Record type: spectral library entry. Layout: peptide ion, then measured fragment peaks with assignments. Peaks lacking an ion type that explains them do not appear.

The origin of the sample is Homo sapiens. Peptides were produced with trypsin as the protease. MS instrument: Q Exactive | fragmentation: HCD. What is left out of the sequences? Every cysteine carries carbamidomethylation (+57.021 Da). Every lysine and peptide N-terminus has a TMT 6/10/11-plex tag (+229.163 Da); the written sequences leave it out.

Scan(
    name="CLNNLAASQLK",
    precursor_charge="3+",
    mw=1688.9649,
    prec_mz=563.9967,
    ions={216.098: (6, "internal SQ"), 230.170: (27, "intact tag"), 362.206: (3, "a1"), 376.276: (69, "y1"), 390.201: (22, "b1"), 475.289: (3, "a2"), 489.360: (43, "y2"), 503.286: (14, "b2"), 589.336: (2, "a3"), 600.393: (9, "y3-17"), 617.329: (25, "b3"), 617.416: (9, "y3"), 687.427: (2, "y4-17"), 703.379: (10, "a4"), 704.451: (17, "y4"), 714.345: (3, "b4-17"), 731.371: (100, "b4"), 775.488: (16, "y5"), 816.459: (5, "a5"), 844.456: (16, "b5"), 846.525: (6, "y6"), 915.494: (11, "b6")}
)
Probability correct: 99%

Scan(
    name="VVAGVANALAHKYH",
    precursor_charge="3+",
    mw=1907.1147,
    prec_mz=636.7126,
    ions={156.077: (25, "y1"), 158.092: (3, "internal AN-28"), 186.087: (15, "internal AN"), 228.135: (5, "internal VAG"), 230.170: (100, "intact tag"), 257.124: (3, "internal ANA"), 301.244: (14, "a1"), 319.140: (7, "y2"), 329.238: (15, "b1"), 400.312: (4, "a2"), 407.232: (6, "y4^2+"), 428.306: (24, "b2"), 442.750: (4, "y5^2+"), 493.337: (5, "internal KY-28"), 495.324: (7, "internal HK"), 499.344: (17, "b3"), 521.326: (5, "internal KY"), 556.366: (42, "b4"), 627.439: (5, "a5"), 655.433: (64, "b5"), 676.398: (28, "y3"), 726.472: (49, "b6"), 813.456: (23, "y4"), 840.516: (30, "b7"), 884.493: (25, "y5"), 911.552: (33, "b8"), 1095.672: (13, "b10")}
)
Probability correct: 99%